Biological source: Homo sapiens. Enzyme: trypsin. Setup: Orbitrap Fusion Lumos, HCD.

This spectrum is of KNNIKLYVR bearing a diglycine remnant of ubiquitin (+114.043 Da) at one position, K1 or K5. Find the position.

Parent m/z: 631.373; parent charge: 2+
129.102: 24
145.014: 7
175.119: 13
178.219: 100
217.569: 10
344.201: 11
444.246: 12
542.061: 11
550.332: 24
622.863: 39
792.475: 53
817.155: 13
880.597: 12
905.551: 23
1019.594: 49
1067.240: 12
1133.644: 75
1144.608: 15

The location is K5: KNNIK[+114.0429]LYVR. Evidence: y5 at 792.475 and y8 at 1133.644. Fits K5. Does not fit K1.

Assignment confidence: confident, 99%
Ions assigned: [(175.119, "y1"), (550.332, "y4"), (622.863, "prec-NH3^2+"), (792.475, "y5"), (905.551, "y6"), (1019.594, "y7"), (1133.644, "y8")]